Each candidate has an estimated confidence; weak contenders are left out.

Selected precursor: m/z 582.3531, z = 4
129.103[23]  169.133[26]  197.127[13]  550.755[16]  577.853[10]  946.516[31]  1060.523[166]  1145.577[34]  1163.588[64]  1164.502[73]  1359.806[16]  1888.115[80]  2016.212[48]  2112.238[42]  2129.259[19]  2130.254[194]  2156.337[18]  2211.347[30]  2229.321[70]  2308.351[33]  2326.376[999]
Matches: {"PVNKSGGKAKKKKWSKGKVRD": "90%"}
Modified residues: none
Molecular formula: C103H180N34O27
Calculated mass: 2325.3757 Da
Error: +3.3 ppm
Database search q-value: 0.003
Source protein: Small ribosomal subunit protein eS25 (RPS25, P62851)
Neutral mass: 2325.383 Da
Order not shown by the fragments: S5-K10, K11-D21
Assigned peaks:
* 169.133 = a2
* 197.127 = b2
* 1359.806 = y11
* 1888.115 = y17
* 2016.212 = y18
* 2112.238 = y19-18
* 2130.254 = y19
* 2229.321 = y20
* 2326.376 = parent

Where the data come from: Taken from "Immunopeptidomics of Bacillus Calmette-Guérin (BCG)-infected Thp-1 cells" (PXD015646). The peptides were not produced by a protease digestion step. Source instrument: Orbitrap Fusion Lumos.